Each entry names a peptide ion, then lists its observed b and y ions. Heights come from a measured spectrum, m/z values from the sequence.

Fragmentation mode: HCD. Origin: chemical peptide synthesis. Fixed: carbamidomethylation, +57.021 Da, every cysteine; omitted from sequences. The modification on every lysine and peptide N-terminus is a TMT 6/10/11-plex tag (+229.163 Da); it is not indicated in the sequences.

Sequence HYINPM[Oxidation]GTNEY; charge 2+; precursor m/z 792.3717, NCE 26
311.12	1	y2+
367.23	7	b1+
425.17	4	y3+
427.74	6	b5++
501.26	8	b6++
526.21	1	y4+
529.77	6	b7++
530.29	13	b2+
580.29	5	b8++
583.24	2	y5+
637.31	11	b9++
643.38	31	b3+
701.83	40	b10++
730.27	1	y6+
757.42	100	b4+
827.32	27	y7+
854.47	3	b5+
941.37	5	y8+
1001.51	20	b6+
1058.53	7	b7+
1159.58	8	b8+
1273.62	3	b9+

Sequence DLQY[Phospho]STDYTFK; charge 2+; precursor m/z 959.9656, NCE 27
345.20	75	b1+
376.28	67	y1+
458.28	34	b2+
523.34	28	y2+
586.34	26	b3+
624.39	29	y3+
787.46	100	y4+
829.37	26	b4+
902.48	21	y5+
916.40	25	b5+
1003.53	9	y6+
1017.45	7	b6+
1090.56	23	y7+
1132.48	83	b7+
1295.54	15	b8+
1333.59	16	y8+
1396.59	7	b9+
1461.65	7	y9+
1543.66	8	b10+
1574.73	35	y10+

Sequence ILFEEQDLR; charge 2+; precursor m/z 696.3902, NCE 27
175.12	7	y1+
288.20	100	y2+
343.25	12	b1+
456.34	6	b2+
531.29	5	y4+
603.41	4	b3+
660.33	5	y5+
732.45	6	b4+
789.37	1	y6+
861.49	6	b5+
936.44	4	y7+
989.55	2	b6+
1049.53	7	y8+
1104.58	45	b7+
1217.66	2	b8+

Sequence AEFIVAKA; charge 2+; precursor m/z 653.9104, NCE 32
301.21	66	b1+
430.25	100	b2+
447.31	42	y2+
518.35	67	y3+
577.32	61	b3+
609.39	7	b7++
617.42	73	y4+
690.40	57	b4+
730.50	32	y5+
789.47	36	b5+
860.51	18	b6+
877.57	24	y6+
1006.61	11	y7+

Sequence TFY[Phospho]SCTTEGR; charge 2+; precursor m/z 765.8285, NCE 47
175.12	100	y1+
232.14	90	y2+
331.22	45	b1+
361.18	14	y3+
462.23	13	y4+
478.29	44	b2+
563.28	8	y5+
721.32	17	b3+
808.35	8	b4+
810.34	11	y7+

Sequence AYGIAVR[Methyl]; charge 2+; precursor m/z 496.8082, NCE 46
189.13	100	y1+
288.20	6	y2+
301.21	35	b1+
359.24	5	y3+
464.27	23	b2+
472.32	2	y4+
521.29	93	b3+
529.35	7	y5+
634.38	44	b4+
692.41	4	y6+
705.41	15	b5+

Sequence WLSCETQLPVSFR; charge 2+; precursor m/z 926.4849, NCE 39
175.12	45	y1+
322.19	11	y2+
409.22	15	y3+
416.25	100	b1+
508.29	4	y4+
529.33	42	b2+
605.34	45	y5+
616.37	23	b3+
718.42	13	y6+
776.40	13	b4+
846.48	7	y7+
905.44	22	b5+
947.53	20	y8+
1006.49	14	b6+
1076.57	6	y9+
1134.55	24	b7+
1236.60	9	y10+
1247.63	12	b8+
1323.64	24	y11+
1436.72	19	y12+
1677.85	3	b12+